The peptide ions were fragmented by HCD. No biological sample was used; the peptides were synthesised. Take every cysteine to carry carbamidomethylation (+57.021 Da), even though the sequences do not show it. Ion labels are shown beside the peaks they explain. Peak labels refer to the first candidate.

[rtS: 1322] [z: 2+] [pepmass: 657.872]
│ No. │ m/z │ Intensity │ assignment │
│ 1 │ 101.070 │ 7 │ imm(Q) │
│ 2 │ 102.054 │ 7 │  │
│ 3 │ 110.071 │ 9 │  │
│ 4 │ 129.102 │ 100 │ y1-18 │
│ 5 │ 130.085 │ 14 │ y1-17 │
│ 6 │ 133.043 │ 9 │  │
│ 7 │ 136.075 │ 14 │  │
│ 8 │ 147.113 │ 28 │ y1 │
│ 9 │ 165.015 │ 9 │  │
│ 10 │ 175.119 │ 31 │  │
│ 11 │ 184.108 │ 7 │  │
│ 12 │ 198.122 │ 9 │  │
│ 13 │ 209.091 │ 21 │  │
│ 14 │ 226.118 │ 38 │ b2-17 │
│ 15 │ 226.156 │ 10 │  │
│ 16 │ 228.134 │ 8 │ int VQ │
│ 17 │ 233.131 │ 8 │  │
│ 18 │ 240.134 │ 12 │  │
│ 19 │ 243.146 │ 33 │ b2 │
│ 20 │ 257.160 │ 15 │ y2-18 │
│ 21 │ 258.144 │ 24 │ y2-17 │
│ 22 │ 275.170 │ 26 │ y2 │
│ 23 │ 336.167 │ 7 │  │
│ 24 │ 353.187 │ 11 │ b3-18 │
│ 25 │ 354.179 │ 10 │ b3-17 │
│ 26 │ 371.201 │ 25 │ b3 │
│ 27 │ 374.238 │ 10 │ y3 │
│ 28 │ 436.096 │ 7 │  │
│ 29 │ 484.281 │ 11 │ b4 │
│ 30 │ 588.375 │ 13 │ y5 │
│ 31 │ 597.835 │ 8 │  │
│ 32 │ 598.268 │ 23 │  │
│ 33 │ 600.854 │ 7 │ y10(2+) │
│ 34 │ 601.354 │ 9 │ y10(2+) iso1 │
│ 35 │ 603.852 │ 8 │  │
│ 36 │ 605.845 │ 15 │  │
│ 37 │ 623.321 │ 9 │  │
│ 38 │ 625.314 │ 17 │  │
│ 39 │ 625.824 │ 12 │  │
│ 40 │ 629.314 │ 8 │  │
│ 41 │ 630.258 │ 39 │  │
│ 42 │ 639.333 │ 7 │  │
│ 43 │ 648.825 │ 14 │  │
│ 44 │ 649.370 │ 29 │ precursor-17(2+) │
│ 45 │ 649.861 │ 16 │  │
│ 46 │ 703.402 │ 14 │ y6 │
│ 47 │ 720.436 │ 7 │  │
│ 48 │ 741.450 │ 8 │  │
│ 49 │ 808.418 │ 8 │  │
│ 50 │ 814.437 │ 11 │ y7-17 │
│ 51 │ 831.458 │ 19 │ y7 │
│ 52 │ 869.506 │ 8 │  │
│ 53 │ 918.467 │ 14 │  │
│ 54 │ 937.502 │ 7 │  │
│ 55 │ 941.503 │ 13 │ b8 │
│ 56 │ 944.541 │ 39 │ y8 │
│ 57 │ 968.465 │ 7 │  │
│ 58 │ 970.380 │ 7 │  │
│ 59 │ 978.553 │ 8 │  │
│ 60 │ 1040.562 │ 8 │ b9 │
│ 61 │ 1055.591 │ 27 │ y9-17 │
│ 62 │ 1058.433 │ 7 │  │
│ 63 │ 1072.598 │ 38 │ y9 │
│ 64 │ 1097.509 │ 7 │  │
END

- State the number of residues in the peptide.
  It contains 11 residues.

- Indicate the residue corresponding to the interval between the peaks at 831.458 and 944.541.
  A residue mass of 113.084, that of leucine or isoleucine (L/I), matches the observed gap of 113.083.

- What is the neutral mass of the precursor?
  Evaluating 2 × (m/z − 1.00728) gives 1313.729 Da.

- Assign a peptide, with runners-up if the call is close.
  NKQLQDTLVQK
Confidence in the match: confident, 99%

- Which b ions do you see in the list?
  b2, b3, b4, b8 and b9.

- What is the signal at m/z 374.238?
  The ion y3 accounts for m/z 374.238: the last 3 residues (VQK), charge 1+.